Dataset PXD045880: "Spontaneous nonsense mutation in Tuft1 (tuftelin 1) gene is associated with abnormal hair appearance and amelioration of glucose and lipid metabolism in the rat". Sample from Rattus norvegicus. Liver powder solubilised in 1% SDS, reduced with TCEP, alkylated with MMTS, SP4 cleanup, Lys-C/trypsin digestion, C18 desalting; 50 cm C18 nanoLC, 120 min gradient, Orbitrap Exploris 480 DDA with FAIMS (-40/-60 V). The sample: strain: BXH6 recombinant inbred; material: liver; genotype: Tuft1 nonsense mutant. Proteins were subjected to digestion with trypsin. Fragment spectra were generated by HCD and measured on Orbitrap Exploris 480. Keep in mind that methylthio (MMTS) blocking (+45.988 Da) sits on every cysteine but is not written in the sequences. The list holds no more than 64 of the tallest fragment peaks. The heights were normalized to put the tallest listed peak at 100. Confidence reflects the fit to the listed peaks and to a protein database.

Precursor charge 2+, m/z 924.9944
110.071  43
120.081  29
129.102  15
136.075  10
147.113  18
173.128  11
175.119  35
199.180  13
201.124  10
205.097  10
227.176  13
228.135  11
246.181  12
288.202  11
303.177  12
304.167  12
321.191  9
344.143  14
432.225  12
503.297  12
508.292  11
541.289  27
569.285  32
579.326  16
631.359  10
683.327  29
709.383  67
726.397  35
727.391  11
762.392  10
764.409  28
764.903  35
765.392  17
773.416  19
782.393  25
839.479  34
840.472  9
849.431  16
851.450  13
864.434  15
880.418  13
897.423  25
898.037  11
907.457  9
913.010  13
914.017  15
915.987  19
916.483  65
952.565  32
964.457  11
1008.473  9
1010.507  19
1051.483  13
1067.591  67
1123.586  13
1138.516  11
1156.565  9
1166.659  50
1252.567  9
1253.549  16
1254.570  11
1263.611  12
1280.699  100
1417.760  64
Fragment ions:
175.119: y(1)
508.292: y(4)
579.326: y(5)
726.397: y(6)
839.479: y(7)
952.565: y(8)
1067.591: y(9)
1166.659: y(10)
1280.699: y(11)
1417.760: y(12)
709.383: y(12)^2+
773.416: y(13)^2+
851.450: y(15)^2+
205.097: b(2)
304.167: b(3)
432.225: b(4)
569.285: b(5)
683.327: b(6)
782.393: b(7)
897.423: b(8)
1010.507: b(9)
1123.586: b(10)
764.409: y(13)-H2O^2+
764.903: y(13)-NH3^2+
541.289: a(5)
915.987: p-H2O^2+
916.483: p-NH3^2+
199.180: internal II-CO
227.176: internal II
228.135: internal VQ
110.071: immonium H
120.081: immonium F
Sequence: FGVQHNVDIIFASFVR (prob. 0.99)
Chemical formula: C87H129N23O22
Calculated monoisotopic mass: 1847.9683 Da
From protein: Pyruvate kinase PKLR (Pklr, P12928)
Taxon: Rattus norvegicus
Measured neutral mass: 1847.974 Da